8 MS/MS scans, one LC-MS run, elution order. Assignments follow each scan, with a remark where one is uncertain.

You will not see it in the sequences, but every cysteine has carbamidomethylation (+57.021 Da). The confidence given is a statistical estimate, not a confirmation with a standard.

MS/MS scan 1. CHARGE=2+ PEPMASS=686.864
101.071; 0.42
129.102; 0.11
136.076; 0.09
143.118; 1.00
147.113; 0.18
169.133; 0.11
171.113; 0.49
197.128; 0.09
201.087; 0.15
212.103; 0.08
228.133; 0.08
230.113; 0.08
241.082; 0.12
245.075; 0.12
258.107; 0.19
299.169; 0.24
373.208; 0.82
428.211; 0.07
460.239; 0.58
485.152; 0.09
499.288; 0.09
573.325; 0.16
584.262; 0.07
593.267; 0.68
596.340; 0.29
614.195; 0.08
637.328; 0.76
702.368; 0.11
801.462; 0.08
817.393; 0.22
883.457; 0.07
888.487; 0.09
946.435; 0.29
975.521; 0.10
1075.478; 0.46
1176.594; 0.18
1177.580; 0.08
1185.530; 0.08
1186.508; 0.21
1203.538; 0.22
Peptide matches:
1. VPGGSSSGSAVAVAAR 0.90
Bonds covered: 5 of 15
From protein: Amidase 1 (AMI1, Q9FR37)
Taxon: Arabidopsis thaliana
Marked peaks: 169.133 -> a2, 197.128 -> b2, 637.328 -> y15++, 801.462 -> y9, 888.487 -> y10, 975.521 -> y11, 1176.594 -> y14

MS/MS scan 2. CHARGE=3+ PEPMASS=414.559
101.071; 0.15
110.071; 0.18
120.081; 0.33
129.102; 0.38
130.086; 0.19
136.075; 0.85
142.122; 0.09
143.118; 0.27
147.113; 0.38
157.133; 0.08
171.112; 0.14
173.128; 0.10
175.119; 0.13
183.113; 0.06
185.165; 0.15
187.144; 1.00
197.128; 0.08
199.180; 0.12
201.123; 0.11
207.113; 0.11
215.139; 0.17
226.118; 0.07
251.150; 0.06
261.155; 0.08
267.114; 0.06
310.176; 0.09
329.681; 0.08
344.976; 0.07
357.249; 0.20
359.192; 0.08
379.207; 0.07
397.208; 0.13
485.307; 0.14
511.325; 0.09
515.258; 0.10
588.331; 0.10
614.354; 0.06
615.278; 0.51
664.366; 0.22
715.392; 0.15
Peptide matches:
1. IVGAQHFAEAAK 0.60
2. something else 0.40
Marked peaks: 101.071 -> immonium Q, 110.071 -> immonium H, 120.081 -> immonium F, 129.102 -> y1-H2O, 130.086 -> y1-NH3, 147.113 -> y1, 185.165 -> a2, 201.123 -> y2-NH3, 515.258 -> y10++, 588.331 -> b6-H2O

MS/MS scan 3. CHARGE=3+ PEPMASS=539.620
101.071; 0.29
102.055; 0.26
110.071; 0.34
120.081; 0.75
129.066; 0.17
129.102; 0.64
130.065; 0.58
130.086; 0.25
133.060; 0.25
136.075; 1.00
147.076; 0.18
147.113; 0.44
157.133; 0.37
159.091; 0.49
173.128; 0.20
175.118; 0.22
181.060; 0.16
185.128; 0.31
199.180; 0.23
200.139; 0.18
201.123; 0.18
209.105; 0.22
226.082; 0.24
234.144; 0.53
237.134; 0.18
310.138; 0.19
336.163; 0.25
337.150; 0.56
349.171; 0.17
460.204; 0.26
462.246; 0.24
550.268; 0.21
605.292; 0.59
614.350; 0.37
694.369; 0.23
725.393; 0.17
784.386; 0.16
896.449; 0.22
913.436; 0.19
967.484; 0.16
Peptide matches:
1. LLMHAQPPDPELQK 0.60
2. something else 0.40
Marked peaks: 101.071 -> immonium Q, 102.055 -> immonium E, 110.071 -> immonium H, 129.102 -> y1-H2O, 130.086 -> y1-NH3, 147.113 -> y1, 199.180 -> a2, 462.246 -> y8++, 614.350 -> y5, 694.369 -> b6

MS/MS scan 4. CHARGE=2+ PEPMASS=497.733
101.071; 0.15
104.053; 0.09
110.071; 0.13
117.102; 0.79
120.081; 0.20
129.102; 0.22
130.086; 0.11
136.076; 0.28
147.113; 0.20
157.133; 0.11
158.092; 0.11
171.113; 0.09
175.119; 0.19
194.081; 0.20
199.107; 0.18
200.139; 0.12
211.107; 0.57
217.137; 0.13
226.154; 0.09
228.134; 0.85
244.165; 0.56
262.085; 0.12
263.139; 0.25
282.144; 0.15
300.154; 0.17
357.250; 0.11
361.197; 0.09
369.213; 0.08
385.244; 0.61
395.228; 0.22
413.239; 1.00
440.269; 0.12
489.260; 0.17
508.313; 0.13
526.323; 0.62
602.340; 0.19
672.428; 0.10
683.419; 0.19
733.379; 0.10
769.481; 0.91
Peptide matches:
1. M(ox)NMIQWR 0.90
Bonds covered: 5 of 6
Marked peaks: 101.071 -> immonium Q, 104.053 -> immonium M, 158.092 -> y1-NH3, 175.119 -> y1, 262.085 -> b2, 361.197 -> y2, 489.260 -> y3, 602.340 -> y4, 733.379 -> y5

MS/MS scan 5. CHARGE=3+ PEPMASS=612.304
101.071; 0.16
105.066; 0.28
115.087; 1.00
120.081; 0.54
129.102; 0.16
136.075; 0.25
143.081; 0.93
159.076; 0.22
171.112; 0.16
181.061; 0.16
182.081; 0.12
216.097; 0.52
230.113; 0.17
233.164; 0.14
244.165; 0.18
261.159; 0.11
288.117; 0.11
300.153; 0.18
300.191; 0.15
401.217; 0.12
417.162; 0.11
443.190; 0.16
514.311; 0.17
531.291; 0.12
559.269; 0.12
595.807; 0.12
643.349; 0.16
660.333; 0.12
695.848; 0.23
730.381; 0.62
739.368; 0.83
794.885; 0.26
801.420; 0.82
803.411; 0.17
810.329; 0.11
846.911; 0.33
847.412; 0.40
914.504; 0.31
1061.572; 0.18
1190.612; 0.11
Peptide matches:
1. AASQSAEEFLASENRPK 0.99
Bonds covered: 13 of 16
Marked peaks: 101.071 -> immonium Q, 115.087 -> a2, 120.081 -> immonium F, 129.102 -> y1-H2O, 143.081 -> b2, 159.076 -> internal AS, 216.097 -> internal SQ, 230.113 -> b3, 233.164 -> internal FL-CO, 244.165 -> y2, 261.159 -> internal FL, 288.117 -> internal SAE, 401.217 -> y7++, 417.162 -> internal SAEE, 514.311 -> y4, 531.291 -> y9++, 595.807 -> y10++, 643.349 -> y5, 660.333 -> y11++, 695.848 -> y12++, 730.381 -> y6, 739.368 -> y13++, 794.885 -> y14-NH3++, 801.420 -> y7, 846.911 -> y15++, 847.412 -> y15++ iso1, 914.504 -> y8, 1061.572 -> y9, 1190.612 -> y10

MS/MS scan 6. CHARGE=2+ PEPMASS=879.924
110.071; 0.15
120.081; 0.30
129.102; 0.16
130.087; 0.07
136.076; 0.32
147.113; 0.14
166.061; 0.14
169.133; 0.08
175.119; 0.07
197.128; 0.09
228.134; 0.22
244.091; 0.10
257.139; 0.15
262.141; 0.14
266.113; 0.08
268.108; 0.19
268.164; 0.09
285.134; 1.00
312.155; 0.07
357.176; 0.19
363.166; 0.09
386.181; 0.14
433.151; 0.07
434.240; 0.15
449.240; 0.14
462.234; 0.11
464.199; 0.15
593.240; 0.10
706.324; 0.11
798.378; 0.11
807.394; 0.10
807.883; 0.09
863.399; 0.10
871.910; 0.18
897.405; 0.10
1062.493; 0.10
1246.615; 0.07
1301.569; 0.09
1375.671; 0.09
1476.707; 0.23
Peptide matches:
1. LNEVNGDTAFMTATFK 0.60
2. something else 0.40
Marked peaks: 120.081 -> immonium F, 129.102 -> y1-H2O, 130.087 -> y1-NH3, 147.113 -> y1, 228.134 -> b2, 357.176 -> b3, 449.240 -> y4-NH3, 897.405 -> b9-NH3

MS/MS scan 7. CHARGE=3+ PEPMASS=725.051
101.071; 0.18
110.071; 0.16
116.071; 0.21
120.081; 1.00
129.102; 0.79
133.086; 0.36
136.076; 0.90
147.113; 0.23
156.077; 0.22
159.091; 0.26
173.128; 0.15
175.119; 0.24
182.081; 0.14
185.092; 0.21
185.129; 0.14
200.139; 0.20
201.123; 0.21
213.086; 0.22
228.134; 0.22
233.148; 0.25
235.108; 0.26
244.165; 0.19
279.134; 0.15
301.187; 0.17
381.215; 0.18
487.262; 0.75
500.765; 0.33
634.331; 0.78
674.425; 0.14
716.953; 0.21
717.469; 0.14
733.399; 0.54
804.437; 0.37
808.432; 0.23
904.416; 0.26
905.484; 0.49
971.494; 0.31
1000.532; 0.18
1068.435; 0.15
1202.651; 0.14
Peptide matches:
1. KPSPGNLNYPSITAVFPTNR 0.90
Bonds covered: 8 of 19
From protein: Subtilisin-like protease SBT1.6 (SBT1.6, O49607)
Taxon: Arabidopsis thaliana
Marked peaks: 120.081 -> immonium F, 136.076 -> immonium Y, 173.128 -> internal SI-CO, 175.119 -> y1, 185.092 -> internal PS, 200.139 -> internal NL-CO, 201.123 -> internal SI, 228.134 -> internal NL, 487.262 -> y4, 634.331 -> y5, 733.399 -> y6, 804.437 -> y7, 808.432 -> b8, 905.484 -> y8, 971.494 -> b9, 1202.651 -> y11

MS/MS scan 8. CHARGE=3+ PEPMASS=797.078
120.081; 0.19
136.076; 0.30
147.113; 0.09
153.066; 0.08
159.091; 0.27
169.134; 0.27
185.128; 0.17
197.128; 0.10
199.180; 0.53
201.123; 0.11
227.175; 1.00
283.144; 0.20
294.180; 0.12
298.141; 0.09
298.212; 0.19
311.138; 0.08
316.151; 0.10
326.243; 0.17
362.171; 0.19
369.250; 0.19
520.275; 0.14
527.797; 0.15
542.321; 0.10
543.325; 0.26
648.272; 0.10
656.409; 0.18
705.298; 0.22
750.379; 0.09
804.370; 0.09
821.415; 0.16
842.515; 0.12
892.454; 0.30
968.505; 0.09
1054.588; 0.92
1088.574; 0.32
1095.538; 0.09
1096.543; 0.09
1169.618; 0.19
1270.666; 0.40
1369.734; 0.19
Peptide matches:
1. LALALGDENAVSM(ox)PVAAAANEAFK 0.90
Bonds covered: 10 of 23
Marked peaks: 120.081 -> immonium F, 147.113 -> y1, 185.128 -> b2, 294.180 -> y2, 298.212 -> b3, 369.250 -> b4, 750.379 -> y7, 821.415 -> y8, 892.454 -> y9, 968.505 -> b10, 1088.574 -> y11

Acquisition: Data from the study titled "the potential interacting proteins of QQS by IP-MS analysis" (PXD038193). Sample organism: Arabidopsis thaliana. Sample details: material: anthers; time: flower stage 12-15; genotype: QQS overexpression (35S:QQS-Flag); extract: anti-FLAG immunoprecipitation. The protease used was trypsin. Precursors were fragmented using HCD; instrument: LTQ.